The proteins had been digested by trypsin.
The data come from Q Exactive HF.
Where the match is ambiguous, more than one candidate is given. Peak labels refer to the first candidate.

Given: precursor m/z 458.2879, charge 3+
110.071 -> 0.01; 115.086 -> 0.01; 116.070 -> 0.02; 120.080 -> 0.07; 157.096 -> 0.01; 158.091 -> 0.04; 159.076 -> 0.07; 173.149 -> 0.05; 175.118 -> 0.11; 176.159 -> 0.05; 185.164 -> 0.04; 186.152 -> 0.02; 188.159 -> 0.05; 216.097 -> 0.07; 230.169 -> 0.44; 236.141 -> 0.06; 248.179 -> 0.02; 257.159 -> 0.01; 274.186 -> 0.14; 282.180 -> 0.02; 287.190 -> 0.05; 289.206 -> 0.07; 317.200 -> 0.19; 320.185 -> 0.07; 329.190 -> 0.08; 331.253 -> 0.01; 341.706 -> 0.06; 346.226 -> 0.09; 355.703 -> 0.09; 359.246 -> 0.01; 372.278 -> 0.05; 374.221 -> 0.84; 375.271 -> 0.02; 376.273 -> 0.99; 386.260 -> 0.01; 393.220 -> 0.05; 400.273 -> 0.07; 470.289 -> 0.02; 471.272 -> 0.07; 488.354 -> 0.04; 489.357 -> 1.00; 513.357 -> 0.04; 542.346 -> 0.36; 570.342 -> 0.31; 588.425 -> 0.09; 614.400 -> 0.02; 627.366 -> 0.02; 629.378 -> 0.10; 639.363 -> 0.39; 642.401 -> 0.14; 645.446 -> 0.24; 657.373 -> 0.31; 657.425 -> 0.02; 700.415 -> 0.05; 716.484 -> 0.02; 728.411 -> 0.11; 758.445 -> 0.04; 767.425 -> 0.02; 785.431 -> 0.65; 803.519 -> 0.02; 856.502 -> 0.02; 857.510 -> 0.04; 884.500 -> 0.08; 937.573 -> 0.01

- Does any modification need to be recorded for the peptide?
  Yes, this peptide carries a TMT 6/10/11-plex tag on the N-terminus and a TMT 6/10/11-plex tag on K10.

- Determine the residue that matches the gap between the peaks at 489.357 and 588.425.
  Delta = 99.068; match: valine (V) (residue mass 99.068).

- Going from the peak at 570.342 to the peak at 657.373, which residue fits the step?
  The peaks are 87.031 apart, matching serine (S) with residue mass 87.032.

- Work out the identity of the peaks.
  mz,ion
376.273,y(1) +K(tmt)
489.357,y(2) +I
588.425,y(3) +V
645.446,y(4) +G
716.484,y(5) +A
803.519,y(6) +S
317.200,b(1) +(tmt)-S
374.221,b(2) +G
471.272,b(3) +P
570.342,b(4) +V
657.373,b(5) +S
728.411,b(6) +A
785.431,b(7) +G
884.500,b(8) +V
359.246,y(1)-NH3
639.363,b(5)-H2O
767.425,b(7)-H2O
289.206,a(1)
346.226,a(2)
542.346,a(4)
629.378,a(5)
700.415,a(6)
856.502,a(8)
157.096,internal GV
159.076,internal SA
216.097,internal SAG
230.169,cleaved tag

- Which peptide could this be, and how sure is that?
  (tmt)-SGPVSAGVIK(tmt)
Reliability: 99%

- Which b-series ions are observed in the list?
  b1, b2, b3, b4, b5, b6, b7 and b8.

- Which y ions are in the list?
  y1, y2, y3, y4, y5 and y6.